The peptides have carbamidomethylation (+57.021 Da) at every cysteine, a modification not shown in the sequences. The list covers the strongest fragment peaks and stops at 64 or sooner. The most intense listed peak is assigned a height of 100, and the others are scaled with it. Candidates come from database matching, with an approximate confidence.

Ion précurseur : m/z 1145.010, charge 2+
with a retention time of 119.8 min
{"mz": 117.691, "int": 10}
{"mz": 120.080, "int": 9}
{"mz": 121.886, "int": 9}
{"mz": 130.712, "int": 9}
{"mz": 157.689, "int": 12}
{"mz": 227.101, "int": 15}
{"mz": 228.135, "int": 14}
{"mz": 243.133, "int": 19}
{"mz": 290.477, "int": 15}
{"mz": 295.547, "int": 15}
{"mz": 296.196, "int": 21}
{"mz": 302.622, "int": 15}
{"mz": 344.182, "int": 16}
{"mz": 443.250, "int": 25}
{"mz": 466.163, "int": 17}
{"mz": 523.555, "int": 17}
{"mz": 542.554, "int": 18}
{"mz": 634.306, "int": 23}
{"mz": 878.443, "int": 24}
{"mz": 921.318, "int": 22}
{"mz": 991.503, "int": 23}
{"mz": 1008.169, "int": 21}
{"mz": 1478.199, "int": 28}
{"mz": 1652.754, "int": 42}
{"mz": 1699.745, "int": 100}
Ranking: {"VTIEM[+15.9949]PEEYMGDIMGDVTSR": "low, 55%"}
Measured neutral mass: 2288.005 Da
Peak assignments: y15 (1699.75), b4 (443.25), y8 (878.44), y6 (634.31), b3-H2O (296.20), int(TIE) (344.18)

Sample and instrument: Origin (species): Staphylococcus aureus. 100 µg protein reduced (DTT), alkylated (iodoacetamide), trypsin digested, C18 cleaned; 500 ng on 50 cm PepMap C18 nanoLC, 155 min gradient; Orbitrap Fusion Lumos DDA, HCD, MS1 120k, MS2 30k. Proteolysis was carried out with trypsin. The instrument was Orbitrap Fusion Lumos.